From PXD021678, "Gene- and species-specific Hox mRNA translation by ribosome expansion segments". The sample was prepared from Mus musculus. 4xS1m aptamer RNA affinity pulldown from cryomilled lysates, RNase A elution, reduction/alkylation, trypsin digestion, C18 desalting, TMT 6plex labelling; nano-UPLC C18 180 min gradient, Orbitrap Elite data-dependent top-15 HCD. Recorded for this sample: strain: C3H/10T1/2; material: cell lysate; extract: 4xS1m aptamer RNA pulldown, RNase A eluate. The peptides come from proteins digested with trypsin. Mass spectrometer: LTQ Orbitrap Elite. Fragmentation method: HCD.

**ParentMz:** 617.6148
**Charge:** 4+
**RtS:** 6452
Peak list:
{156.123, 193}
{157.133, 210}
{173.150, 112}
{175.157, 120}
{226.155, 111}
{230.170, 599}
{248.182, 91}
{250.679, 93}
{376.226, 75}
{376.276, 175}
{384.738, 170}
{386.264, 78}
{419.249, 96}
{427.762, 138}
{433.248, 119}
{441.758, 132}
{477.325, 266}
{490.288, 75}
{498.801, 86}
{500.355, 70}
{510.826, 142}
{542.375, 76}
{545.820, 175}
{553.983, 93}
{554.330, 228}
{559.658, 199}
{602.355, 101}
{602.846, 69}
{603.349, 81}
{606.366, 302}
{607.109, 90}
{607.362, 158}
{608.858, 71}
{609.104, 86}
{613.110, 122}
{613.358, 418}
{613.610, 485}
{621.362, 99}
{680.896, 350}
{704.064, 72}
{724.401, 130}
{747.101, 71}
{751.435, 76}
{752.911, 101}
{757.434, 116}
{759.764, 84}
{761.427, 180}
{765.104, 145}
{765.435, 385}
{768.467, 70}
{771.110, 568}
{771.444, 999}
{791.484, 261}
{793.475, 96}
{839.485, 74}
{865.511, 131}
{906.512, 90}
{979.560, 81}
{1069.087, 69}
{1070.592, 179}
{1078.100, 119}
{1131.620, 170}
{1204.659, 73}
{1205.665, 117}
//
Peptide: RRPENPK(+229.16)PQDGK(+229.16)ETK(+229.16) - almost certain, 99%
Precursor error: +1.0 ppm | Share of listed intensity explained: 48% | Backbone bonds with an ion: 7 of 14 | From protein: Y-box-binding protein 1 (Ybx1, P62960) | Residues: 288-302 | Residues the ladder does not order: R2-K7, P8-D10
Peak identities: 230.17 cleaved tag; 376.28 y1; 477.33 y2; 510.83 y5++; 545.82 b7-NH3++; 554.33 b7++; 606.37 y3; 613.11 parent-H2O++++; 613.36 parent-NH3++++; 613.61 parent-NH3++++ iso1; 621.36 b12+++; 680.90 y8++; 724.40 b10++; 752.91 b11++; 771.11 y14+++; 771.44 y14+++ iso1